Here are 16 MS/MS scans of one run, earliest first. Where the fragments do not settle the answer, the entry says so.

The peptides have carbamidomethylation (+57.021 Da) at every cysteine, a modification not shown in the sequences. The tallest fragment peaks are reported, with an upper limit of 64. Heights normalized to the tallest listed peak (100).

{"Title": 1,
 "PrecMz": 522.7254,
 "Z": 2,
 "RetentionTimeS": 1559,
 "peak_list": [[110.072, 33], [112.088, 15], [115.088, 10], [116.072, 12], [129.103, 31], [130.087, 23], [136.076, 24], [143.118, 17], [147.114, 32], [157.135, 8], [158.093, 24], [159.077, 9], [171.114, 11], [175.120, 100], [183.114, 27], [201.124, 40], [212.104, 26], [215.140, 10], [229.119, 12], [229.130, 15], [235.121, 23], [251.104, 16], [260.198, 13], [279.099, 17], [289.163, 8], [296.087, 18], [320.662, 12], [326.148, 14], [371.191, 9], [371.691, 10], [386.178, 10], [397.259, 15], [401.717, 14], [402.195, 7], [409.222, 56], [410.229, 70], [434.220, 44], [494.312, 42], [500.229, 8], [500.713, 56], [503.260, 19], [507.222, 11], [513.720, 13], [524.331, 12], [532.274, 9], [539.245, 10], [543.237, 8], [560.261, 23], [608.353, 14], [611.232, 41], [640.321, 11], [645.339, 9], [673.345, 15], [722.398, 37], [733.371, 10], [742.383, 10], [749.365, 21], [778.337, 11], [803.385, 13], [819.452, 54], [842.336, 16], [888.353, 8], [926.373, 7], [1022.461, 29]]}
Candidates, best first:
- TGDTVDQMR with a sodium ion in place of a proton (+21.982 Da); the site is not settled [90%]
Protein's organism: Candida albicans
Precursor neutral mass: 1043.436 Da
Ion assignments: 175.120 (y1 +R); 434.220 (y3 +QM); 749.365 (y6 +TVD); 159.077 (b2 +TG); 296.087 (b3 +D[Cation:Na]); 611.232 (b6 +TVD); 158.093 (y1-NH3); 926.373 (y8-NH3); 513.720 (precursor-H2O 2+); 112.088 (imm. R-NH3)

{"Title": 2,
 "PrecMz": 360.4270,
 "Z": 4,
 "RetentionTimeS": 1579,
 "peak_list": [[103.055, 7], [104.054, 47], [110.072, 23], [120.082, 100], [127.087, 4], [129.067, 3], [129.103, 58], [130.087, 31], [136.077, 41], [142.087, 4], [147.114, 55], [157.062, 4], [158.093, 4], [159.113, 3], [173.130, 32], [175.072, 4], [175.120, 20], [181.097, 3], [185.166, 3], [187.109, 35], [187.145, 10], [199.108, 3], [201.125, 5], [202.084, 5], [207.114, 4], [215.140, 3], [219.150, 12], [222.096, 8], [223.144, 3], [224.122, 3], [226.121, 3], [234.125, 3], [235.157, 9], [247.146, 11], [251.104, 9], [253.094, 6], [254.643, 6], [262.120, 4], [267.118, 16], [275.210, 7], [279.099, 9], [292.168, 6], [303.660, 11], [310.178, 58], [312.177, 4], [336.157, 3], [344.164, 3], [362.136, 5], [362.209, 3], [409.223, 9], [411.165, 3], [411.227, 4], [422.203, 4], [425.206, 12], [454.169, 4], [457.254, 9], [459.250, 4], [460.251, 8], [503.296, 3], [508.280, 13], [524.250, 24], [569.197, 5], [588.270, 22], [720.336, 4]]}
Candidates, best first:
- VFNSFDSNHDKK as its M+1 isotope [30%]
- IFTNNENEDSKK [10%]
- none of these [60%]
Precursor neutral mass: 1437.679 Da (M+1 peak)
Ion assignments under the best match: 147.114 (y1 +K); 275.210 (y2 +K); 422.203 (y7 2+); 247.146 (b2 +VF); 129.103 (y1-H2O); 130.087 (y1-NH3); 187.109 (y3-NH3 2+); 344.164 (b3-NH3); 219.150 (a2); 454.169 (int DSNH); 110.072 (imm. H); 120.082 (imm. F)

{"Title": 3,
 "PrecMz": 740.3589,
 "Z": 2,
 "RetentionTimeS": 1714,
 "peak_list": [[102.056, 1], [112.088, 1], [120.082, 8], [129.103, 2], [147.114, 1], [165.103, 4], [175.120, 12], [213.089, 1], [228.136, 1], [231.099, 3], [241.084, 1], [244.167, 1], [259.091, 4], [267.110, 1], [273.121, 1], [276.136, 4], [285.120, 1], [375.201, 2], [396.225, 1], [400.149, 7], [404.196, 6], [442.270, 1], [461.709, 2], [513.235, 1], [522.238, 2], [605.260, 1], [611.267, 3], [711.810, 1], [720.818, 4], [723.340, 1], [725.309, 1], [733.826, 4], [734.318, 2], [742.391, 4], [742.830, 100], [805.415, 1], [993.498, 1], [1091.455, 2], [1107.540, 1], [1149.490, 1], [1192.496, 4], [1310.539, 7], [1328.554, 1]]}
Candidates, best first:
- EEINSTTETVNNK as its M+1 isotope [90%]
Monoisotopic mass: 1477.6896 Da
Share of listed intensity explained: 9%
Protein's organism: Candida albicans
Precursor neutral mass: 1478.703 Da (M+1 peak)
Ion assignments: 147.114 (y1 +K); 375.201 (y3 +NN); 805.415 (y7); 993.498 (y9 +ST); 1107.540 (y10 +N); 259.091 (b2 +EE); 129.103 (y1-H2O); 241.084 (b2-H2O); 102.056 (a1); 231.099 (a2)

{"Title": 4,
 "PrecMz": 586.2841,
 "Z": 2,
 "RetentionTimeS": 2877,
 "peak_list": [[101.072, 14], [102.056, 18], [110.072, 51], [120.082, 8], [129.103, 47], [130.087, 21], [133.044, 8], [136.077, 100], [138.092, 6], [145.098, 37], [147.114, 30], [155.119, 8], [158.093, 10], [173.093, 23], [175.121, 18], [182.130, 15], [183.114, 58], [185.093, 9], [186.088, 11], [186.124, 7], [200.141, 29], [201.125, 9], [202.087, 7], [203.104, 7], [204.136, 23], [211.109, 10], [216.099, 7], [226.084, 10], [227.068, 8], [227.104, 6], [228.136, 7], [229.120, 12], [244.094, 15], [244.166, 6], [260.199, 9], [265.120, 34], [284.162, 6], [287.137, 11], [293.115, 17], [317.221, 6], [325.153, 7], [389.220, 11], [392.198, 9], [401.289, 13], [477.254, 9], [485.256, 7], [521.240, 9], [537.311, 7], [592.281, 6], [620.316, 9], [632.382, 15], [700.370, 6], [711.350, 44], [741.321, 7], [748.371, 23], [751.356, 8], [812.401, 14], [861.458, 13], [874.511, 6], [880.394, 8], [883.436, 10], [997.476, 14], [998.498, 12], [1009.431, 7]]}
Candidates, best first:
- TANATPEYFR as its M+2 isotope [90%]
Monoisotopic mass: 1168.5513 Da
Share of listed intensity explained: 31%
Protein's organism: Candida albicans
Precursor neutral mass: 1170.554 Da (M+2 peak)
Ion assignments: 175.121 (y1 +R); 485.256 (y3 +YF); 711.350 (y5 +PE); 812.401 (y6 +T); 883.436 (y7 +A); 997.476 (y8 +N); 173.093 (b2 +TA); 287.137 (b3 +N); 158.093 (y1-NH3); 145.098 (a2); 102.056 (imm. E); 120.082 (imm. F); 136.077 (imm. Y)

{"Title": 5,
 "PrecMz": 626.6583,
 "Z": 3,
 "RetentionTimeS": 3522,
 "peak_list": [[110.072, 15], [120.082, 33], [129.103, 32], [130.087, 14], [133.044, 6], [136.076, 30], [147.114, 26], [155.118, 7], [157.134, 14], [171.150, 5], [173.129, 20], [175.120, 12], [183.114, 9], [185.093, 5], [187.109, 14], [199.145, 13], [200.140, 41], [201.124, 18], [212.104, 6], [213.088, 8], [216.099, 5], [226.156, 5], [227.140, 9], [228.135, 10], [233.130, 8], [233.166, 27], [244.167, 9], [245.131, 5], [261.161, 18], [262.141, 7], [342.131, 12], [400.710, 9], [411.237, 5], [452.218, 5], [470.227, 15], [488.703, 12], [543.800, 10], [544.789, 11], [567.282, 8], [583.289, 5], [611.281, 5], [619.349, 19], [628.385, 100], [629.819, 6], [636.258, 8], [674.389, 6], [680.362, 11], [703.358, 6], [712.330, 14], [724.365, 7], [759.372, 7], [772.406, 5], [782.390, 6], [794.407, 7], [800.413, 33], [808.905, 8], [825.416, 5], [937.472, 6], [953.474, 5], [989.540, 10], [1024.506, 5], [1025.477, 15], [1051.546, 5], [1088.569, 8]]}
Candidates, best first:
- LFVEQVSHHPPISACR as its M+1 isotope [90%]
Monoisotopic mass: 1875.9414 Da
Share of listed intensity explained: 22%
Protein's organism: Candida albicans
Precursor neutral mass: 1876.953 Da (M+1 peak)
Ion assignments: 175.120 (y1 +R); 703.358 (y6); 800.413 (y7 +P); 400.710 (y7 2+); 937.472 (y8 +H); 759.372 (y13 2+); 808.905 (y14 2+ +V); 261.161 (b2 +LF); 233.166 (a2); 110.072 (imm. H); 120.082 (imm. F); 133.044 (imm. C(cam))

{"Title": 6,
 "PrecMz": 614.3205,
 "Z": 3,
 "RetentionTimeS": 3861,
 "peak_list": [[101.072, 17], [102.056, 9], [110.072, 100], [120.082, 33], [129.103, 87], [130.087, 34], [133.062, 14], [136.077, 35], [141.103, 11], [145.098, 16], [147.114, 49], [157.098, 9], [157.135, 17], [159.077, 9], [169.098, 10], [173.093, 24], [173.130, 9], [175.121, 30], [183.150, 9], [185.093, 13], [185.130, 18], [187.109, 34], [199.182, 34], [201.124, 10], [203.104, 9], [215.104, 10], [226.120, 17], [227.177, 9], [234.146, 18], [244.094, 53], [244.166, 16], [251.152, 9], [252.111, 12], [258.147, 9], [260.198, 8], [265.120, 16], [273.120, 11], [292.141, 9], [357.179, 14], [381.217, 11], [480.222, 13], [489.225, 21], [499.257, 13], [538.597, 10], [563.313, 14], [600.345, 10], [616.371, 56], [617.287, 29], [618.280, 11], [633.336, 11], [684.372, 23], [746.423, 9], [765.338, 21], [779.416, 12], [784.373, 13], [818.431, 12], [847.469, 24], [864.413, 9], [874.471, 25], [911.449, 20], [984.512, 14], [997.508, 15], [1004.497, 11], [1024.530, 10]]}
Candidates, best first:
- LIHNVEHPQLYDFSK as its M+1 isotope [70%]
- none of these [30%]
Precursor neutral mass: 1839.940 Da (M+1 peak)
Ion assignments: 147.114 (y1 +K); 234.146 (y2 +S); 381.217 (y3 +F); 997.508 (y8); 499.257 (y8 2+); 538.597 (y13 3+); 227.177 (b2 +LI); 129.103 (y1-H2O); 130.087 (y1-NH3); 199.182 (a2); 480.222 (int HNVE); 101.072 (imm. Q); 102.056 (imm. E); 110.072 (imm. H); 120.082 (imm. F); 136.077 (imm. Y)

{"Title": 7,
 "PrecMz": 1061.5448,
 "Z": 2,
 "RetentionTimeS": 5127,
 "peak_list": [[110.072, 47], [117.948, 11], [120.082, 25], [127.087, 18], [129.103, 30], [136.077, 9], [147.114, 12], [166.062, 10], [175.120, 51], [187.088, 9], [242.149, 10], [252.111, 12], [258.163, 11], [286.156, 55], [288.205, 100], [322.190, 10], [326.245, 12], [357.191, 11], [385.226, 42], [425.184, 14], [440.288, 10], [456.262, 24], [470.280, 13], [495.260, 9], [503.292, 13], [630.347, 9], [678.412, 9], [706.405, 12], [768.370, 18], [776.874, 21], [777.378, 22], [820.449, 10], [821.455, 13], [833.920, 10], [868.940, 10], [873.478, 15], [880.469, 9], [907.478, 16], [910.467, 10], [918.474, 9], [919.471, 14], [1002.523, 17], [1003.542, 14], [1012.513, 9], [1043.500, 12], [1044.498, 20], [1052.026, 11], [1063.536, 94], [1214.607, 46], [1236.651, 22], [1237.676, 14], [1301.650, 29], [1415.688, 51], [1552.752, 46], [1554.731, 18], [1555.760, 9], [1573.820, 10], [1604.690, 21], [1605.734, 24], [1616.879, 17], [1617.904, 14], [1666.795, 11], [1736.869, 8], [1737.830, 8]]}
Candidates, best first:
- VWVALHNSPDEQIETLNR as its M+1 isotope [99%]
Monoisotopic mass: 2120.0651 Da
Share of listed intensity explained: 51%
Protein's organism: Candida albicans
Precursor neutral mass: 2121.075 Da (M+1 peak)
Ion assignments: 175.120 (y1 +R); 503.292 (y4 +TLN); 873.478 (y7 +QIE); 1002.523 (y8 +E); 1214.607 (y10 +PD); 1301.650 (y11 +S); 1415.688 (y12 +N); 1552.752 (y13 +H); 776.874 (y13 2+); 1736.869 (y15 +AL); 868.940 (y15 2+); 918.474 (y16 2+ +V); 286.156 (b2 +VW); 385.226 (b3 +V); 456.262 (b4 +A); 706.405 (b6 +LH); 820.449 (b7 +N); 907.478 (b8 +S); 768.370 (y13-NH3 2+); 258.163 (a2); 678.412 (a6); 1052.026 (precursor-H2O 2+); 242.149 (int QI); 252.111 (int HN); 322.190 (int ALH); 357.191 (int WVA); 470.280 (int WVAL); 110.072 (imm. H); 777.378 (y13 2+ 13C); 821.455 (b7 13C)

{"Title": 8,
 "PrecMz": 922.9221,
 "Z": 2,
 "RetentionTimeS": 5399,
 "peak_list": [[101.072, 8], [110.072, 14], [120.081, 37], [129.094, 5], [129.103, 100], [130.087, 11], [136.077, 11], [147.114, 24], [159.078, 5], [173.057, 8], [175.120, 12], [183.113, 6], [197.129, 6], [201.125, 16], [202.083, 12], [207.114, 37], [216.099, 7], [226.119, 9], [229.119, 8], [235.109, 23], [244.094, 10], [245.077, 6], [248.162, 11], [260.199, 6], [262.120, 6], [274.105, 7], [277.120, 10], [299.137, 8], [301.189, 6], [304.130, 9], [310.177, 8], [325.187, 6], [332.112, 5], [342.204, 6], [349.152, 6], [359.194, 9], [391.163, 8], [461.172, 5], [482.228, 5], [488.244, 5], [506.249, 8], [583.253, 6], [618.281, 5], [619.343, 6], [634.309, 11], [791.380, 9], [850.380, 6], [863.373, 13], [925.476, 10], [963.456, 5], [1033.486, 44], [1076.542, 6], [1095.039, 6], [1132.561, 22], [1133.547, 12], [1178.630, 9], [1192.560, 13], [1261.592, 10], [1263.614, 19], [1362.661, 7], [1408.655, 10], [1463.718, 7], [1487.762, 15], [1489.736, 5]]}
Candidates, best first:
- SFSNFEVGLNDQEETK as its M+1 isotope [98%]
Monoisotopic mass: 1842.8272 Da
Share of listed intensity explained: 56%
Protein's organism: Candida albicans
Precursor neutral mass: 1843.830 Da (M+1 peak)
Ion assignments: 147.114 (y1 +K); 248.162 (y2 +T); 506.249 (y4 +EE); 634.309 (y5 +Q); 863.373 (y7 +ND); 1033.486 (y9 +GL); 1132.561 (y10 +V); 1261.592 (y11 +E); 1408.655 (y12 +F); 235.109 (b2 +SF); 583.253 (b5 +SNF); 129.103 (y1-H2O); 130.087 (y1-NH3); 359.194 (y3-H2O); 488.244 (y4-H2O); 304.130 (b3-H2O); 850.380 (b8-H2O); 963.456 (b9-H2O); 207.114 (a2); 349.152 (int FSN); 391.163 (int NFE); 101.072 (imm. Q); 120.081 (imm. F)

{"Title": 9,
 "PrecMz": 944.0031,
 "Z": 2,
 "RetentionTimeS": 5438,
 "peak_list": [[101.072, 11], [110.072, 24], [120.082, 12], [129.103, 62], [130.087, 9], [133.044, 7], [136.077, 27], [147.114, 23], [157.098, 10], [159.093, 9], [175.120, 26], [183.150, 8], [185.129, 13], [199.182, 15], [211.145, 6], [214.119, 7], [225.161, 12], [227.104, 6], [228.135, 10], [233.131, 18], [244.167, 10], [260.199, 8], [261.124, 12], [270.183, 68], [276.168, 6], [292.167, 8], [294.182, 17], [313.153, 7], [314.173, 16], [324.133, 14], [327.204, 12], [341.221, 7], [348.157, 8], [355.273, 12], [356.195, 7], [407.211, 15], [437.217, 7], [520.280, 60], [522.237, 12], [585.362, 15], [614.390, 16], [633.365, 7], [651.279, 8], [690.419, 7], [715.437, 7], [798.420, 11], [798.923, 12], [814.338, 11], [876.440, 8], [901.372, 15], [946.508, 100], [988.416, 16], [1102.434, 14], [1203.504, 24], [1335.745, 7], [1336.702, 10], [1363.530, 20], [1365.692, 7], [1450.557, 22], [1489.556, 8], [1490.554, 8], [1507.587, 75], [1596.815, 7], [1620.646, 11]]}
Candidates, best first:
- KYPYSYQLETPGSLIK [85%]
- none of these [15%]
Monoisotopic mass: 1885.9826 Da
Share of listed intensity explained: 19%
Protein's organism: Candida albicans
Precursor neutral mass: 1885.992 Da
Ion assignments: 147.114 (y1 +K); 260.199 (y2 +I); 614.390 (y6); 715.437 (y7 +T); 798.420 (y14 2+); 292.167 (b2 +KY); 129.103 (y1-H2O); 130.087 (y1-NH3); 355.273 (y3-H2O); 101.072 (imm. Q); 136.077 (imm. Y); 798.923 (y14 2+ 13C)

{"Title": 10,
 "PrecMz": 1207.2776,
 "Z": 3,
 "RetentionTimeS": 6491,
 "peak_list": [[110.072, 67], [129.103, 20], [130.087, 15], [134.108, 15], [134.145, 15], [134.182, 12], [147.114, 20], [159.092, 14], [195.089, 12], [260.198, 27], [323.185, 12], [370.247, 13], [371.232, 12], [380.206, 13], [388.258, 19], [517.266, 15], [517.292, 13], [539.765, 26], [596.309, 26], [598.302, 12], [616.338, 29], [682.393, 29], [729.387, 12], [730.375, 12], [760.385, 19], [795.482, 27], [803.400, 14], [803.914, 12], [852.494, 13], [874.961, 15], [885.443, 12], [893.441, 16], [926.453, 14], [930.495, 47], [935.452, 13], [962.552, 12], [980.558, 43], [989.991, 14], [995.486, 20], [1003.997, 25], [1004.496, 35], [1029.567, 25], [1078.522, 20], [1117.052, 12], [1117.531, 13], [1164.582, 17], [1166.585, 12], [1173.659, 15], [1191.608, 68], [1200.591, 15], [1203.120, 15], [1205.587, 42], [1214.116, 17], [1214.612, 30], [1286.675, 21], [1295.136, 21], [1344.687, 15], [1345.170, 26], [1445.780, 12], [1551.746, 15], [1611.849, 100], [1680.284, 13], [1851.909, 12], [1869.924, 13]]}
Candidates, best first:
- KGHGHVNYANIPSVMYTHPEVAWVGLNEEQLK as its M+2 isotope [99%]
Monoisotopic mass: 3616.7885 Da
Share of listed intensity explained: 74%
Protein's organism: Candida albicans
Precursor neutral mass: 3618.811 Da (M+2 peak)
Ion assignments: 147.114 (y1 +K); 260.198 (y2 +L); 388.258 (y3 +Q); 517.292 (y4 +E); 760.385 (y6 +NE); 930.495 (y8 +GL); 1029.567 (y9 +V); 1286.675 (y11 +AW); 1611.849 (y14 +PEV); 874.961 (y15 2+ +H); 1214.116 (y21 2+); 323.185 (b3 +KGH); 380.206 (b4 +G); 517.266 (b5 +H); 616.338 (b6 +V); 730.375 (b7 +N); 893.441 (b8 +Y); 1078.522 (b10 +AN); 539.765 (b10 2+); 1191.608 (b11 +I); 596.309 (b11 2+); 803.400 (b15 2+); 1869.924 (b17 +YT); 935.452 (b17 2+); 1003.997 (b18 2+ +H); 1117.052 (b20 2+ +PE); 1166.585 (b21 2+ +V); 1295.136 (b23 2+ +AW); 1344.687 (b24 2+ +V); 129.103 (y1-H2O); 130.087 (y1-NH3); 370.247 (y3-H2O); 371.232 (y3-NH3); 1205.587 (y21-NH3 2+); 1851.909 (b17-H2O); 926.453 (b17-H2O 2+); 995.486 (b18-NH3 2+); 1200.591 (precursor-H2O 3+); 195.089 (int GH); 110.072 (imm. H); 159.092 (imm. W); 1004.496 (b18 2+ 13C); 1214.612 (y21 2+ 13C)

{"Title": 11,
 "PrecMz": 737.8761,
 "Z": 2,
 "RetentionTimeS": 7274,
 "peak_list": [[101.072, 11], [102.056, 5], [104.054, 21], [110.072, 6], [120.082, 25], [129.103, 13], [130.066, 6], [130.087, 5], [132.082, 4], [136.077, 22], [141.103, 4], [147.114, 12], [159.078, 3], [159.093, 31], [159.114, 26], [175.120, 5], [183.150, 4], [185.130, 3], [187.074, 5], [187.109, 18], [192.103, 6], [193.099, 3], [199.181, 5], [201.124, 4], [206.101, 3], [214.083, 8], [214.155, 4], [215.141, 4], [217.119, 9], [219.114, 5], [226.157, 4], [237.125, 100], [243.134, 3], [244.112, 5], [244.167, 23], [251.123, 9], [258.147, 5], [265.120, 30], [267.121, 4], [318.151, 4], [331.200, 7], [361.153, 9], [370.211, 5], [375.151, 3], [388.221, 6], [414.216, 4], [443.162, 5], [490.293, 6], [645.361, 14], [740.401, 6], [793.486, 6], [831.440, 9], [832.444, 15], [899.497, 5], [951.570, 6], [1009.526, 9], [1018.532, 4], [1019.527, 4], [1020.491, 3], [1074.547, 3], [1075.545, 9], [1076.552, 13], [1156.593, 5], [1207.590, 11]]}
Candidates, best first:
- SVMFGSDFITIEK as its M+1 isotope [80%]
- none of these [20%]
Precursor neutral mass: 1473.738 Da (M+1 peak)
Ion assignments: 147.114 (y1 +K); 490.293 (y4 +TIE); 1009.526 (y9); 1156.593 (y10 +F); 187.109 (b2 +SV); 318.151 (b3 +M); 129.103 (y1-H2O); 130.087 (y1-NH3); 258.147 (y2-H2O); 159.114 (a2); 102.056 (imm. E); 104.054 (imm. M); 120.082 (imm. F)

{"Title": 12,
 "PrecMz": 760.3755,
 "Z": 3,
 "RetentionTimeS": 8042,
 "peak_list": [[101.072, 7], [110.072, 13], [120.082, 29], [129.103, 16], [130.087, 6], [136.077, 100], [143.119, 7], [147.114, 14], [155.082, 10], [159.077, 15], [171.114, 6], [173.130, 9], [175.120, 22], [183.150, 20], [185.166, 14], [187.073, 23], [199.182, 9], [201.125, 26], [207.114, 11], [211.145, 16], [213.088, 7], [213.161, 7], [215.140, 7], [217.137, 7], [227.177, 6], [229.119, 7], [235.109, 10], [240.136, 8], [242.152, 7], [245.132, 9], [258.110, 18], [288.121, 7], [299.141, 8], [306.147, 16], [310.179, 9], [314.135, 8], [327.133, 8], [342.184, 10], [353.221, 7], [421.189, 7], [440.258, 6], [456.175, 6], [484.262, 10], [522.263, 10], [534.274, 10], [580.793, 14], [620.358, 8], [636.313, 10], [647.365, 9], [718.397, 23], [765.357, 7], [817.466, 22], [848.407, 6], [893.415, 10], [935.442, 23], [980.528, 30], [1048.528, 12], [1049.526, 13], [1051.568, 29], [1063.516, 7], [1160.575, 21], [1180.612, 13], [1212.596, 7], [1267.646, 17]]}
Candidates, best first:
- DLPESSIYNVPGIQEAFNER as its M+1 isotope [85%]
- none of these [15%]
Monoisotopic mass: 2277.0913 Da
Share of listed intensity explained: 31%
Protein's organism: Candida albicans
Precursor neutral mass: 2278.105 Da (M+1 peak)
Ion assignments: 175.120 (y1 +R); 636.313 (y5); 765.357 (y6 +E); 893.415 (y7 +Q); 1063.516 (y9 +GI); 1160.575 (y10 +P); 580.793 (y10 2+); 229.119 (b2 +DL); 201.125 (a2); 314.135 (int PES); 101.072 (imm. Q); 120.082 (imm. F); 136.077 (imm. Y)

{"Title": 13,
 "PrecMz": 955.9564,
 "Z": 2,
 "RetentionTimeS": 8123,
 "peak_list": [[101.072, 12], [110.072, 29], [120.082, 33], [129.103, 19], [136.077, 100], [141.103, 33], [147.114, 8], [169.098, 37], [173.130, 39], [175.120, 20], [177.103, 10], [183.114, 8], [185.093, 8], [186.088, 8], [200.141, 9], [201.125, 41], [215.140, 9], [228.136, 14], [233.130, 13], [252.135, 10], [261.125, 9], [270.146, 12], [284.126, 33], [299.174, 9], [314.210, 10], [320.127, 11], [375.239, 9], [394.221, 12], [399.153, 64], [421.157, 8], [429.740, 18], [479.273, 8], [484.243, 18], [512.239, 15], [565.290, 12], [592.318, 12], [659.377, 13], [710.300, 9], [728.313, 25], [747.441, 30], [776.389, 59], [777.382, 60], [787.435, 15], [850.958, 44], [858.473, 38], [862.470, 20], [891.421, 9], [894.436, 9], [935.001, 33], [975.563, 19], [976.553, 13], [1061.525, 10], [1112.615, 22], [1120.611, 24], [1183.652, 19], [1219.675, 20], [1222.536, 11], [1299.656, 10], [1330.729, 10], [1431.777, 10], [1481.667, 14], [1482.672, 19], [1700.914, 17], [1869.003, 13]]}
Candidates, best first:
- SILN[Deamidated]PYCAVDPNGFWR as its M+1 isotope [85%]
- none of these [15%]
Monoisotopic mass: 1908.8829 Da
Share of listed intensity explained: 29%
Protein's organism: Candida albicans
Precursor neutral mass: 1909.898 Da (M+1 peak)
Ion assignments: 175.120 (y1 +R); 565.290 (y4 +GFW); 776.389 (y6 +PN); 891.421 (y7 +D); 1061.525 (y9 +AV); 1481.667 (y12 +PYC); 201.125 (b2 +SI); 314.210 (b3 +L); 183.114 (b2-H2O); 173.130 (a2); 421.157 (int PYC); 120.082 (imm. F); 136.077 (imm. Y); 1482.672 (y12 13C)

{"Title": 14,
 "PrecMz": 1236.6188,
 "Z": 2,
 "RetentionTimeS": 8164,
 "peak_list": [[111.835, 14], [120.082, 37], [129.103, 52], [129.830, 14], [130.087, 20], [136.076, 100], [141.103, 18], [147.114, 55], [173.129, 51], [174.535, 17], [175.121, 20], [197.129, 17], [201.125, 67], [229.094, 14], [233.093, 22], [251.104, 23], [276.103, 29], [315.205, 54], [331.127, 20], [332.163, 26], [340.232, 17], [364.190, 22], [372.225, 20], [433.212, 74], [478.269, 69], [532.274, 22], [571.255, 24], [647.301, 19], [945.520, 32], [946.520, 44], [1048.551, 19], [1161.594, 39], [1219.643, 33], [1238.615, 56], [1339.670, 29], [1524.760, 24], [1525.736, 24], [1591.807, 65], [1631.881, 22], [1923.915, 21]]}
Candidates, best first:
- SIYSVSDQPSFVSEPWAIYPAK as its M+1 isotope [90%]
Monoisotopic mass: 2470.2056 Da
Share of listed intensity explained: 66%
Protein's organism: Candida albicans
Precursor neutral mass: 2471.223 Da (M+1 peak)
Ion assignments: 147.114 (y1 +K); 315.205 (y3 +PA); 478.269 (y4 +Y); 945.520 (y8); 1161.594 (y10 +SE); 1591.807 (y14); 201.125 (b2 +SI); 364.190 (b3 +Y); 129.103 (y1-H2O); 130.087 (y1-NH3); 433.212 (b4-H2O); 532.274 (b5-H2O); 173.129 (a2); 233.093 (int YS-H2O); 251.104 (int YS); 331.127 (int SDQ); 332.163 (int PSF); 120.082 (imm. F); 136.076 (imm. Y); 946.520 (y8 13C)

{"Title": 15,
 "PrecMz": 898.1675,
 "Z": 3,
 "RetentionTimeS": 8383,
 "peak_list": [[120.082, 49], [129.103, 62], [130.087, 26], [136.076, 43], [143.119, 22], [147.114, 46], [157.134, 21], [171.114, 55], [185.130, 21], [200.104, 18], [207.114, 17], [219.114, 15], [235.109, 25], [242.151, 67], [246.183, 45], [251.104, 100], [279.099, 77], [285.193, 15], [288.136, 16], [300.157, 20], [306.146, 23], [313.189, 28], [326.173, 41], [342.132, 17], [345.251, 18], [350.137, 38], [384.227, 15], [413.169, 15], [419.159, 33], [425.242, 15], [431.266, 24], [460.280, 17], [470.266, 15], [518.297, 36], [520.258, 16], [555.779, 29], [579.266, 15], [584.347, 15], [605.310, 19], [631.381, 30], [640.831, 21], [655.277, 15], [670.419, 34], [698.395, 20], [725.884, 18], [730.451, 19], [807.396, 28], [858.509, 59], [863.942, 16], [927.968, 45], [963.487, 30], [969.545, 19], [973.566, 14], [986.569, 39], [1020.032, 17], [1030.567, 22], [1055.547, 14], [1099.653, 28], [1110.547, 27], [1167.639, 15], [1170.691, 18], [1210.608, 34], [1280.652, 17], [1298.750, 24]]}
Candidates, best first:
- KPSTAVNPDEAVALGAAIQGAVLSGQVK as its M+1 isotope [99%]
Monoisotopic mass: 2690.4603 Da
Share of listed intensity explained: 46%
Protein's organism: Candida albicans
Precursor neutral mass: 2691.481 Da (M+1 peak)
Ion assignments: 147.114 (y1 +K); 246.183 (y2 +V); 431.266 (y4 +GQ); 518.297 (y5 +S); 631.381 (y6 +L); 730.451 (y7 +V); 858.509 (y9 +GA); 986.569 (y10 +Q); 1099.653 (y11 +I); 1170.691 (y12 +A); 1298.750 (y14 +GA); 313.189 (b3 +KPS); 584.347 (b6 +TAV); 520.258 (b10 2+); 1110.547 (b11 +A); 555.779 (b11 2+); 605.310 (b12 2+ +V); 1280.652 (b13 +A); 640.831 (b13 2+); 725.884 (b15 2+ +LG); 129.103 (y1-H2O); 130.087 (y1-NH3); 969.545 (y10-NH3); 285.193 (a3); 200.104 (int GAA); 242.151 (int AVA); 300.157 (int EAV); 342.132 (int PDE); 384.227 (int AAIQ); 413.169 (int PDEA)

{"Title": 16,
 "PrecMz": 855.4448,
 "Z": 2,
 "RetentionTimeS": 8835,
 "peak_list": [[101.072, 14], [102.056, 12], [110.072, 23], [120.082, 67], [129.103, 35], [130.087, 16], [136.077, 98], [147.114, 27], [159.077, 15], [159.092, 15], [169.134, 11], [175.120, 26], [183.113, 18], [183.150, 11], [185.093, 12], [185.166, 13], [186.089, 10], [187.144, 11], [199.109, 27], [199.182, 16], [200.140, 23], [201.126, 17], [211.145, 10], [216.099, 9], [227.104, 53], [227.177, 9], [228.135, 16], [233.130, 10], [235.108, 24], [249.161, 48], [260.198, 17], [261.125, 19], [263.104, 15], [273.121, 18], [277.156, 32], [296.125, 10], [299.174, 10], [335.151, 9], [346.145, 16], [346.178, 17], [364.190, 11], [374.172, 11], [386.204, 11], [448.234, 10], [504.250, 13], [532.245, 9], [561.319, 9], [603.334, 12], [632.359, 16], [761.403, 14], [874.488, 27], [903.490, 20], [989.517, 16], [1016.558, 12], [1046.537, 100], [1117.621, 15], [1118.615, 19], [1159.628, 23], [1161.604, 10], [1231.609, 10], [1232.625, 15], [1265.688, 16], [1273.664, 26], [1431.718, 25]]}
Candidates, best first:
- LYSANIGDIEALLCR as its M+2 isotope [99%]
Monoisotopic mass: 1706.8662 Da
Share of listed intensity explained: 41%
Protein's organism: Candida albicans
Precursor neutral mass: 1708.875 Da (M+2 peak)
Ion assignments: 175.120 (y1 +R); 335.151 (y2 +C); 448.234 (y3 +L); 561.319 (y4 +L); 632.359 (y5 +A); 761.403 (y6 +E); 874.488 (y7 +I); 989.517 (y8 +D); 1046.537 (y9 +G); 1159.628 (y10 +I); 1273.664 (y11 +N); 277.156 (b2 +LY); 364.190 (b3 +S); 346.178 (b3-H2O); 532.245 (b5-NH3); 249.161 (a2); 273.121 (int SAN); 299.174 (int ANI); 386.204 (int SANI); 102.056 (imm. E); 136.077 (imm. Y)

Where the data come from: Taxon: Candida albicans. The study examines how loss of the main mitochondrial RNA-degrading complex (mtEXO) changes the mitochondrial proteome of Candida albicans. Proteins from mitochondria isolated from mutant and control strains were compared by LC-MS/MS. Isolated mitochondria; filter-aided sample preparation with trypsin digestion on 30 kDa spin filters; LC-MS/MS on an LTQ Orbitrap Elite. Sample details: material: isolated mitochondria; extract: FASP trypsin digest. Cleaved with trypsin. Note that the data were acquired on LTQ Orbitrap Elite with HCD fragmentation.